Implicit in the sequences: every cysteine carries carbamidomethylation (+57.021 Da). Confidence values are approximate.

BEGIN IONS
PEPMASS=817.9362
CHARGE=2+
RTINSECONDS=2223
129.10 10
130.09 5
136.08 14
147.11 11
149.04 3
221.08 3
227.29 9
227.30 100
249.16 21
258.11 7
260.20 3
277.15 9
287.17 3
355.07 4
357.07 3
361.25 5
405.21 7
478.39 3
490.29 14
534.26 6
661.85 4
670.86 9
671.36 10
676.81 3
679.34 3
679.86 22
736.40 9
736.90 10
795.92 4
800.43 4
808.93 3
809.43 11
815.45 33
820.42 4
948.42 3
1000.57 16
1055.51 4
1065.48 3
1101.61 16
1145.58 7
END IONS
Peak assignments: 147.11 y1 +K | 260.20 y2 +L | 361.25 y3 +T | 490.29 y4 +E | 815.45 y7 +PLD | 1000.57 y9 +GK | 1101.61 y10 +T | 679.86 y12++ +QE | 736.40 y13++ +L | 277.15 b2 +YL | 405.21 b3 +Q | 534.26 b4 +E | 820.42 b7 +TGK | 1145.58 b10 +PLD | 129.10 y1-H2O | 130.09 y1-NH3 | 670.86 y12-H2O++ | 679.34 b12-H2O++ | 249.16 a2 | 808.93 precursor-H2O++ | 258.11 QE internal | 287.17 TGK internal | 136.08 imm(Y) | 671.36 y12-H2O++ 13C | 736.90 y13++ 13C
Interpretation: YLQETGKPLDETLK 99%
Modifications: none | Calculated mass: 1633.8563 Da | Mass error: +0.9 ppm | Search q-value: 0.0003 | Observed mass: 1633.858 Da | Termini: one end was not made by the enzyme | Stretches of unproven order: G6-K7, P8-D10

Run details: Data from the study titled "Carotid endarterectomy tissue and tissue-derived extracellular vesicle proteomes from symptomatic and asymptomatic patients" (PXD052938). This one is from Homo sapiens. The peptides come from proteins digested with trypsin. Recorded with HCD fragmentation (instrument: Orbitrap Exploris 480).